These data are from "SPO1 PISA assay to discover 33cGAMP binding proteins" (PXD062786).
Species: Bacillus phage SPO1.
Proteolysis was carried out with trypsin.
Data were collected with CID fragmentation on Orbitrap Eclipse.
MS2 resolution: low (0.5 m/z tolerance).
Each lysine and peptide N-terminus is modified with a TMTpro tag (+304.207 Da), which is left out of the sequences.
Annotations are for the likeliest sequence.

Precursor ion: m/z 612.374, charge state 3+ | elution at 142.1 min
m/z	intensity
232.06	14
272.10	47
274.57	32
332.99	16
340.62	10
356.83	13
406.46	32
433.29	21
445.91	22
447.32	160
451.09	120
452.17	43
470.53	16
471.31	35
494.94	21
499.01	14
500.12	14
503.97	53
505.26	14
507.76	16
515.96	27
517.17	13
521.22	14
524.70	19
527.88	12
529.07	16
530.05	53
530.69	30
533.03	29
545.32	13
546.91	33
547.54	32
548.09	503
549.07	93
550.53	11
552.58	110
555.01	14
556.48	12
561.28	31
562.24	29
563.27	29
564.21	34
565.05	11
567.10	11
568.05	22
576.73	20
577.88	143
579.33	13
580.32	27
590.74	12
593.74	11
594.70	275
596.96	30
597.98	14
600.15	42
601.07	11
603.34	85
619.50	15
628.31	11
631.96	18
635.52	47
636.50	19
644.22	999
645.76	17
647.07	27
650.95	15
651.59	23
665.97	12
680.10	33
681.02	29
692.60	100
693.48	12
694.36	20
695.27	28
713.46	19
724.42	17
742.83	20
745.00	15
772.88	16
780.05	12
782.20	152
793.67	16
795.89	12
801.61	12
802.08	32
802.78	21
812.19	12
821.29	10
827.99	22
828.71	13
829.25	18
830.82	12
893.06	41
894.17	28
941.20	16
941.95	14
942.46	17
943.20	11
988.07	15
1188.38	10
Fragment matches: y(1) +K = 451.09, y(2) +P = 548.09, b(1) +T = 406.46, b(6)++ = 494.94, b(8)++ +AE = 594.70, b(9)++ +V = 644.22, b(10)++ +P = 692.60, y(1)-H2O = 433.29, b(9)-H2O++ = 635.52, y(1) iso1 = 452.17, y(2) iso1 = 549.07
What it could be:
* TLILDQAEVPK [0.90]
Chemical formula: C71[13C]14H145N15[15N]4O24
Calculated monoisotopic mass: 1834.1061 Da
Matched intensity: 49%
Order taken from the database: L2-Q6, A7-E8